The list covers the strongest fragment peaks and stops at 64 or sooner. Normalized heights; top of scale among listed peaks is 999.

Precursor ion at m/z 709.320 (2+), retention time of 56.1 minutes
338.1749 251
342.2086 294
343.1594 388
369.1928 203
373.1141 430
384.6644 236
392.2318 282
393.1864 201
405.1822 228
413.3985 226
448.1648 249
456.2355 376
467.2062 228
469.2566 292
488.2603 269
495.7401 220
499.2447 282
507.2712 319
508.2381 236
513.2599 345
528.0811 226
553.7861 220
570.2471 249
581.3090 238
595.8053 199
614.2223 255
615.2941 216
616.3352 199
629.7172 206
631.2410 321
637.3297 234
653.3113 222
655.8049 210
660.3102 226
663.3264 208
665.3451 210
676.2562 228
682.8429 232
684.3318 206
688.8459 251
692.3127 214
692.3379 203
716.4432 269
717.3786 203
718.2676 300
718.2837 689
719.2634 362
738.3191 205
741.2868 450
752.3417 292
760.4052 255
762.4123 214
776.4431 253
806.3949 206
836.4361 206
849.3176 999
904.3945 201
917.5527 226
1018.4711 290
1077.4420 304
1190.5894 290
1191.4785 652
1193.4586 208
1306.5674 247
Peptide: ILDNLMSDLSC(+57.02)H (favoured)
Peak annotations: 342.2086: b3 | 631.2410: y5 | 718.2837: y6 | 849.3176: y7 | 1191.4785: y10

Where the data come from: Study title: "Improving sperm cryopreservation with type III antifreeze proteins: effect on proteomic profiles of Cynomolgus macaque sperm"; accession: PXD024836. Conditions of this sample: organism: Macaca fascicularis; material: sperm. Digestion enzyme: trypsin. Acquisition instrument: timsTOF Pro.